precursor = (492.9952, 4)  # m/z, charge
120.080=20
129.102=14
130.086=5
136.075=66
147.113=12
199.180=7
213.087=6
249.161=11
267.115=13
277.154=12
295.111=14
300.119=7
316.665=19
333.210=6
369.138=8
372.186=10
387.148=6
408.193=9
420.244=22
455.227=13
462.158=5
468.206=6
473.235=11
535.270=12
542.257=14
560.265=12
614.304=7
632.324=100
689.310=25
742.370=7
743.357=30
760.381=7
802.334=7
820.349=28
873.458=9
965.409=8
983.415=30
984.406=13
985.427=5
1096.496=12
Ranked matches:
1. KGGETSEMYLIQPDSSVK, very high
Modified residues: none | Precursor error: +0.3 ppm | Share of listed intensity explained: 89% | Protein's organism: Homo sapiens | Observed mass: 1967.952 Da | Order taken from the database: K1-E4, S16-V17
Ion assignments:
y1-18: 129.102
y1-17: 130.086
immonium Y: 136.075
y1: 147.113
int. PD: 213.087
int. YL-28: 249.161
int. MY-28: 267.115
int. YL: 277.154
int. MY: 295.111
int. PDS: 300.119
y6^2: 316.665
y3: 333.210
b4: 372.186
int. PDSS: 387.148
int. MYL: 408.193
y4: 420.244
b5-18: 455.227
b5: 473.235
y5: 535.270
b6-18: 542.257
b6: 560.265
y6: 632.324
b7: 689.310
y7-18: 742.370
y7-17: 743.357
y7: 760.381
b8-18: 802.334
b8: 820.349
y8: 873.458
b9-18: 965.409
b9: 983.415
b10: 1096.496

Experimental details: The sample was taken from Homo sapiens. The protein sample was treated with trypsin for digestion. The fragmentation method was HCD, and the measurements were made on LTQ Orbitrap Elite.